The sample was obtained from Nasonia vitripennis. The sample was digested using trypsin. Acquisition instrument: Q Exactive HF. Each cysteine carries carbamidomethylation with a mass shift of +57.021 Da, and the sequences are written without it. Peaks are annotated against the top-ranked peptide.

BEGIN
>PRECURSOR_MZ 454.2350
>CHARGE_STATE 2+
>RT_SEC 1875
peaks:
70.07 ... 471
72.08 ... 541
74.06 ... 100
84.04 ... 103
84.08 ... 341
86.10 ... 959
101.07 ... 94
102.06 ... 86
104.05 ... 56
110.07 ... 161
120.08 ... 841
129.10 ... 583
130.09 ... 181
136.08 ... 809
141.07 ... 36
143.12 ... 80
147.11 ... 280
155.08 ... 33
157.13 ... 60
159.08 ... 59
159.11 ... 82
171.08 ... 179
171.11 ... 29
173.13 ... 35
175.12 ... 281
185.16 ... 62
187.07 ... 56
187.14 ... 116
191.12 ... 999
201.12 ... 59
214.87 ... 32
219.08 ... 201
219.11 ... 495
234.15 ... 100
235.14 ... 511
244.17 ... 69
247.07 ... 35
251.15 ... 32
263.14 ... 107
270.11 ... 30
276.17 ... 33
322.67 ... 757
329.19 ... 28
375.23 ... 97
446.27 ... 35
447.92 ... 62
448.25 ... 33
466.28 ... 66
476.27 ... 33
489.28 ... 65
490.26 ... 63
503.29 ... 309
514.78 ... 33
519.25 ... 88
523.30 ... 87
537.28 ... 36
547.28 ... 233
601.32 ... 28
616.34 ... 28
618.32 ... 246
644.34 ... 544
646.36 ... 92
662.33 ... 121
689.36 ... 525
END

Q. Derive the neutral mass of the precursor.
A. Result 906.455 Da; calc: (m/z − 1.00728) × 2.

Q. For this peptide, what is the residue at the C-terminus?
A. It is arginine (R).

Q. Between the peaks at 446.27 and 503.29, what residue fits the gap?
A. The spacing of 57.02 matches glycine (G), whose residue mass is 57.02.

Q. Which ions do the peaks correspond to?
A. 175.12 = y1 +R, 446.27 = y4 +GTL, 503.29 = y5 +G, 618.32 = y6 +D, 689.36 = y7 +A, 219.11 = b2 +AF, 191.12 = a2, 74.06 = Imm-T, 86.10 = Imm-L/I, 120.08 = Imm-F

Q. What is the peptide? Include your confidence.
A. AFADGGTLR (prob. 0.99)

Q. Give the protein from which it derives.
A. C2H2-type domain-containing protein (A0A7M7Q2P7), residues 581 to 589; it is shared, with other genes numbering 2.

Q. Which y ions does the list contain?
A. y1, y4, y5, y6 and y7.

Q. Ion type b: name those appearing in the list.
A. b2.